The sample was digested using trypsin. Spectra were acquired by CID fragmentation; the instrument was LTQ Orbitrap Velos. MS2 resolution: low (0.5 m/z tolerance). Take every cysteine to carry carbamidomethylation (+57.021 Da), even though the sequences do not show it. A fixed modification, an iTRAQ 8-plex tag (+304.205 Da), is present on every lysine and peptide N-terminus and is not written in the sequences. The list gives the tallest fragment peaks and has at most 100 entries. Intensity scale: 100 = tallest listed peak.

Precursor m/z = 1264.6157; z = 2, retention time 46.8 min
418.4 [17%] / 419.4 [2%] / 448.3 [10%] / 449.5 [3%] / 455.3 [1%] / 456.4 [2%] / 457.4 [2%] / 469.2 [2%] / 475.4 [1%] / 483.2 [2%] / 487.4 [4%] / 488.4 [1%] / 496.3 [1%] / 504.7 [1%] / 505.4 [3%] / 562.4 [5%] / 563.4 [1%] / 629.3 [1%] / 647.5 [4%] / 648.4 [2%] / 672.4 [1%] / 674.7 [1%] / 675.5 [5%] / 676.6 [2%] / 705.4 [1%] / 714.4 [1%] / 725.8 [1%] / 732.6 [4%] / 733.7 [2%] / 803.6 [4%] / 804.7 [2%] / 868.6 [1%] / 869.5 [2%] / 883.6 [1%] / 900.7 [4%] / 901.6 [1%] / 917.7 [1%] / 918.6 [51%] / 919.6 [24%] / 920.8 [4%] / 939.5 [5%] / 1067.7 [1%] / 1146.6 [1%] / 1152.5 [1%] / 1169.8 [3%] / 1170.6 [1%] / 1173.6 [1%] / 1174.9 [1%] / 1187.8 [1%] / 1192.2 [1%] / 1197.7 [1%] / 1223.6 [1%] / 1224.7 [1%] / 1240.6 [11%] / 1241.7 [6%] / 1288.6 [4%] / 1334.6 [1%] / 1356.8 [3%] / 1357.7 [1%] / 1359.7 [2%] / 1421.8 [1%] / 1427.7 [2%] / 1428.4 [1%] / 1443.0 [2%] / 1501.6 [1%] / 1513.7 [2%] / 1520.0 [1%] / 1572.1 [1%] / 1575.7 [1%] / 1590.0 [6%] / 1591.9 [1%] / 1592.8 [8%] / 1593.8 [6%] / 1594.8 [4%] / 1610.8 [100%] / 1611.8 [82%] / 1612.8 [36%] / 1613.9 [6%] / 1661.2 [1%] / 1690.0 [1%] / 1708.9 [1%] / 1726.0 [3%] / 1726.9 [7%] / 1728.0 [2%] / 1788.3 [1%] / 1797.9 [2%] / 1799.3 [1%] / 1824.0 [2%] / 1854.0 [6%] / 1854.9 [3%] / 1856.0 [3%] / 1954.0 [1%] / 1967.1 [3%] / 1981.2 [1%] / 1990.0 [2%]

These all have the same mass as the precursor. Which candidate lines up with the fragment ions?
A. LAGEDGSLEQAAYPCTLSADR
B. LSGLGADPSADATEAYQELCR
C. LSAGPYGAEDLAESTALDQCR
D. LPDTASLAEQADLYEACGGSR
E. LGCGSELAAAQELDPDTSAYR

Choose B, LSGLGADPSADATEAYQELCR.

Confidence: 99%
Assignments: 448.3 is y(3); 939.5 is y(7); 1240.6 is y(10); 1610.8 is y(14); 1726.0 is y(15); 1854.0 is y(17); 1967.1 is y(18); 418.4 is b(1); 505.4 is b(2); 562.4 is b(3); 675.5 is b(4); 732.6 is b(5); 803.6 is b(6); 918.6 is b(7); 1288.6 is b(11); 1590.0 is b(14); 1824.0 is b(16); 1592.8 is y(14)-18; 487.4 is b(2)-18; 647.5 is a(4); 419.4 is b(1) 13C; 449.5 is y(3) 13C; 488.4 is b(2)-18 13C; 563.4 is b(3) 13C; 676.6 is b(4) 13C; 733.7 is b(5) 13C; 804.7 is b(6) 13C; 919.6 is b(7) 13C; 1241.7 is y(10) 13C; 1611.8 is y(14) 13C; 1854.9 is y(17) 13C